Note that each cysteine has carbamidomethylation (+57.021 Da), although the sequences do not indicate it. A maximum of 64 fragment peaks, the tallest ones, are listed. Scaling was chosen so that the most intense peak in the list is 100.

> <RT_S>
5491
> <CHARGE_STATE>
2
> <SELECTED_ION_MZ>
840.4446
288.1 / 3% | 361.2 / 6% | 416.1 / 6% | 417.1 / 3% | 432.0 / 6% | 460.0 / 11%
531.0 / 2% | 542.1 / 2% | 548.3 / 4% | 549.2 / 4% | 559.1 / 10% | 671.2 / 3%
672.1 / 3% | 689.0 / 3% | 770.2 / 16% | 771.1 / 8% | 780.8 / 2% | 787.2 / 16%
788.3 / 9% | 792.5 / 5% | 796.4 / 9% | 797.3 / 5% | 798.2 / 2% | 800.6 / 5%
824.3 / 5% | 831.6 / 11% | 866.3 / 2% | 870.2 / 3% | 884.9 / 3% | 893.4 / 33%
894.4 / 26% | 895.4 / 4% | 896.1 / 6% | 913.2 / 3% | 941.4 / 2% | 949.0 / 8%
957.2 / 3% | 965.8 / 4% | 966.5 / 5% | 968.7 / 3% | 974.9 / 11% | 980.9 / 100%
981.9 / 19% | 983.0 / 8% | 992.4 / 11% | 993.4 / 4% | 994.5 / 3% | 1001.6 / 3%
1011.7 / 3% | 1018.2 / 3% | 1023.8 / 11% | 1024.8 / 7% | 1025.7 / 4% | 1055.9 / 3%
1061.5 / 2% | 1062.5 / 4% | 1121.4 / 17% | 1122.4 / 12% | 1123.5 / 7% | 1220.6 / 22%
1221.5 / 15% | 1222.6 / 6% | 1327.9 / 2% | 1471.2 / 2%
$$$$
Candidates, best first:
#1 DMNVVEVPTFLFLR, 0.99
Mods: none | Backbone bonds with an ion: 7 of 13 | Observed mass: 1678.875 Da
Ions assigned: 288.1 = y2+ | 548.3 = y4+ | 796.4 = y6+ | 893.4 = y7+ | 992.4 = y8+ | 1121.4 = y9+ | 1220.6 = y10+ | 460.0 = b4+ | 559.1 = b5+ | 787.2 = b7+ | 542.1 = b5-NH3+ | 671.2 = b6-NH3+ | 770.2 = b7-NH3+ | 866.3 = b8-H2O+ | 432.0 = a4+ | 831.6 = parent-H2O++ | 771.1 = b7-NH3+ isotope | 788.3 = b7+ isotope | 797.3 = y6+ isotope | 993.4 = y8+ isotope | 1122.4 = y9+ isotope | 1221.5 = y10+ isotope

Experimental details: Digestion enzyme: trypsin. Fragmentation method: CID. Fragment masses are of low resolution, good to about 0.5 m/z.